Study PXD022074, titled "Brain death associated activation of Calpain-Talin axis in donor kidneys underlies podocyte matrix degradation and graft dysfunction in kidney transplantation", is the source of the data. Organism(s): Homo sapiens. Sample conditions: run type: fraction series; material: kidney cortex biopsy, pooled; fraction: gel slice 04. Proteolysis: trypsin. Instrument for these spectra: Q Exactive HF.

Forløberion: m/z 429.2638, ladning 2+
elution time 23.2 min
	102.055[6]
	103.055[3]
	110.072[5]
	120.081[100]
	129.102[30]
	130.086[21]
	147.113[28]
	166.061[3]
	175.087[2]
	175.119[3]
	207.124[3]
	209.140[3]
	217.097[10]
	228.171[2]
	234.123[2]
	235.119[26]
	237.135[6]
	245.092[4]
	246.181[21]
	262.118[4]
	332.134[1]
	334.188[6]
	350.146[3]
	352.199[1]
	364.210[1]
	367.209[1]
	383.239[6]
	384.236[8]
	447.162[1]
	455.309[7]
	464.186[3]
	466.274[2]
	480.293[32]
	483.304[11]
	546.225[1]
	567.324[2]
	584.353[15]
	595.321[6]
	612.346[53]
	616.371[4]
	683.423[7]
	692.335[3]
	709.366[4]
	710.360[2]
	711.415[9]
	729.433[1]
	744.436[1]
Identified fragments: y1 +K at 147.11 | y2 +V at 246.18 | b3 +RVQ at 384.24 | b4 +V at 483.30 | b5 +E at 612.35 | b6 +V at 711.42 | y1-H2O at 129.10 | y1-NH3 at 130.09 | y2-H2O at 228.17 | b3-NH3 at 367.21 | b4-NH3 at 466.27 | b5-NH3 at 595.32 | a4 at 455.31 | a5 at 584.35 | a6 at 683.42 | immonium E at 102.06
Top hit: RVQVEVK [probable]
Modifications: none | Formula: C37H68N12O11 | Mass error: -0.0 ppm | Intensity explained: 48% | Cleavages seen: 4 of 6 | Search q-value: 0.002 | Precursor neutral mass: 856.513 Da